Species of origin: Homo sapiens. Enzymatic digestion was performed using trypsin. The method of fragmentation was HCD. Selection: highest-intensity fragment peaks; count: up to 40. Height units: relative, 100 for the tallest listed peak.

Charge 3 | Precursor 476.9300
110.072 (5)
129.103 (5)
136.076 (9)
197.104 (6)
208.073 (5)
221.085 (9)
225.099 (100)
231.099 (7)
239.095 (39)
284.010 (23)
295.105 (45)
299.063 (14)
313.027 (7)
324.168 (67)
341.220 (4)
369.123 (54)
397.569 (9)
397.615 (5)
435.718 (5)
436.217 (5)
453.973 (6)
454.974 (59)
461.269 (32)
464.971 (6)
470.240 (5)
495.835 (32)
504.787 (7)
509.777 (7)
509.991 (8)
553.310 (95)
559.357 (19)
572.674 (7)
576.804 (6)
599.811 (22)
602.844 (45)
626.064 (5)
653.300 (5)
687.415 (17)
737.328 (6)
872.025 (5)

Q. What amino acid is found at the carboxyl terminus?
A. It is arginine (R).

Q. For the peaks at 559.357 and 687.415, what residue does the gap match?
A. A gap of 128.058 fits glutamine (Q), residue mass 128.059.

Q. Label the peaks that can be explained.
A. y5 559.36 | y6 687.42 | y8 2+ 461.27 | y9 2+ 504.79 | y10 2+ 553.31 | y11 2+ 602.84 | b2 225.10 | b3 324.17 | b8 2+ 435.72 | a2 197.10 | imm H 110.07 | b8 2+ iso1 436.22

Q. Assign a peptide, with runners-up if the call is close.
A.
1) SHVPSPHQALVTR (confidence 0.99)

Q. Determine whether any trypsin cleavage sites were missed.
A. No, none.